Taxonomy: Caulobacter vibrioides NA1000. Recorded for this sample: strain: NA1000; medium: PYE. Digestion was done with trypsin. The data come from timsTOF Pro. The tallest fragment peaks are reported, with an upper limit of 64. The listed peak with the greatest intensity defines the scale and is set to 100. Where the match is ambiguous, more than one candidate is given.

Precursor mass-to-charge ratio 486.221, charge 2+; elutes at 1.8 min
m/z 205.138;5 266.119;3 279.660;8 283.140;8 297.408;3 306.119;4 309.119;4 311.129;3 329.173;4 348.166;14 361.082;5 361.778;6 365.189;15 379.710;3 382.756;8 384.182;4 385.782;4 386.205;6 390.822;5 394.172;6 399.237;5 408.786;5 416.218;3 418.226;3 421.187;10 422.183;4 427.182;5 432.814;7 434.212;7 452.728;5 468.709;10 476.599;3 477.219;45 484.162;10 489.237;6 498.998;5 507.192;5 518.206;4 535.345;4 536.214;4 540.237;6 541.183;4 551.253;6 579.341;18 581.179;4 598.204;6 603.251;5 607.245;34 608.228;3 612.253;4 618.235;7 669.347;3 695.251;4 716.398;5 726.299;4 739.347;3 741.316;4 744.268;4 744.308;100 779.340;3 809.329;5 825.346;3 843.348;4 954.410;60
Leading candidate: QVHADC[+57.0215]GGK - very strong, 99%
Formula: C38H62N14O14S | Bonds covered: 5 of 8 | Protein's organism: Caulobacter vibrioides | Neutral mass: 970.427 Da | Stretches of unproven order: Q1-V2, C6-G8
Peaks accounted for:
y(4)	421.19
y(5) +D	536.21
y(6) +A	607.25
y(7) +H	744.31
b(3) +QVH	365.19
b(5) +AD	551.25
b(8) +C[+57.0215]GG	825.35
y(5)-H2O	518.21
y(7)-H2O	726.30
b(3)-NH3	348.17
b(4)-H2O	418.23
prec-H2O 2+	477.22
internal HADC[+57.0215]	484.16